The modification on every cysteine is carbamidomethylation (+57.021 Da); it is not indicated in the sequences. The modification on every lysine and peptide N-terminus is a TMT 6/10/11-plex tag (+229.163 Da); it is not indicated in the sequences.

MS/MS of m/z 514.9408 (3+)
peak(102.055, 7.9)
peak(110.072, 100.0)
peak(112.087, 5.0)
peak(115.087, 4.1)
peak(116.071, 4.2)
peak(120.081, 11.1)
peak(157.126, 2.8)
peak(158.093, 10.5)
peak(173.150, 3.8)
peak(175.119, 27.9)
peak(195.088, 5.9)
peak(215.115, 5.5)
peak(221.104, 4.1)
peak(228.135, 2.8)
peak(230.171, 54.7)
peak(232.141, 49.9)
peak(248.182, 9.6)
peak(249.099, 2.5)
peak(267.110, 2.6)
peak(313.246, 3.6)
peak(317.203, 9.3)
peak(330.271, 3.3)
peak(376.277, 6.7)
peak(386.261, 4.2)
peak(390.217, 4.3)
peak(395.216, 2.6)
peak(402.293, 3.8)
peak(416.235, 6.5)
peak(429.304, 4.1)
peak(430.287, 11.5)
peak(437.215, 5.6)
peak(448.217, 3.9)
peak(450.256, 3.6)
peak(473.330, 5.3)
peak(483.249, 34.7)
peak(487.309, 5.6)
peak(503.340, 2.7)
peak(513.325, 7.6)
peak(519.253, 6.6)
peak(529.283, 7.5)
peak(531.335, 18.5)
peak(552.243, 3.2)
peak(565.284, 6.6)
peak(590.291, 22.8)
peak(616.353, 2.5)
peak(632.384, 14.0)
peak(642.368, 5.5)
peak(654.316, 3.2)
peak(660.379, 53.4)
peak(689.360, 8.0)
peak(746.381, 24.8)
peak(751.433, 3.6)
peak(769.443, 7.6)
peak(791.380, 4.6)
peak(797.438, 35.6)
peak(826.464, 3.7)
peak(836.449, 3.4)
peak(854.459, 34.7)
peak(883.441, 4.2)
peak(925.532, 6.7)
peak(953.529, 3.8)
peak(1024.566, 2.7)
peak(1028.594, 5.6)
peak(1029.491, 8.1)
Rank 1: SLTEHGVAATDGR - firm
Modified residues: only the fixed ones; Bonds covered: 11 of 12; Protein match: Multiple PDZ domain protein (MPDZ, O75970); Residues: 1510-1522; Protein's organism: Homo sapiens; Precursor neutral mass: 1541.801 Da; Stretches of unproven order: T10-D11
Ion assignments: 175.12 [y1+], 232.14 [y2+], 448.22 [y4+], 519.25 [y5+], 590.29 [y6+], 689.36 [y7+], 746.38 [y8+], 883.44 [y9+], 317.20 [b1+], 430.29 [b2+], 531.34 [b3+], 660.38 [b4+], 797.44 [b5+], 854.46 [b6+], 953.53 [b7+], 1024.57 [b8+], 158.09 [y1-NH3+], 215.12 [y2-NH3+], 513.33 [b3-H2O+], 642.37 [b4-H2O+], 390.22 [b5-H2O++], 836.45 [b6-H2O+], 402.29 [a2+], 503.34 [a3+], 632.38 [a4+], 769.44 [a5+], 826.46 [a6+], 925.53 [a7+], 195.09 [int HG], 228.14 [int GVA], 249.10 [int EH-H2O], 267.11 [int EH], 102.06 [imm E], 110.07 [imm H], 112.09 [imm R-NH3], 230.17 [tag ion]

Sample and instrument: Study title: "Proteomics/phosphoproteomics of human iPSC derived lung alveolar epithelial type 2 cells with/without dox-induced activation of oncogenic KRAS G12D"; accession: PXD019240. The sample was obtained from Homo sapiens. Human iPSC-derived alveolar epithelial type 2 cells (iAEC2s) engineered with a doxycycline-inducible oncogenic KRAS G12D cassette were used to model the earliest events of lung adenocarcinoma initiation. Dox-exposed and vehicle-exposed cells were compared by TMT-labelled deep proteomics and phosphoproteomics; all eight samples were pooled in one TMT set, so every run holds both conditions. Sample conditions: strain: iPSC line with NKX2-1 GFP and SFTPC tdTomato reporters; material: iPSC-derived alveolar epithelial type 2 cells; genotype: doxycycline-inducible KRAS G12D in AAVS1; extract: whole proteome; tmt mix: doxycycline vs vehicle. Protease used: trypsin. MS used: Q Exactive HF-X. Processing: isotope clusters collapsed and converted to charge 1; other peaks left as measured.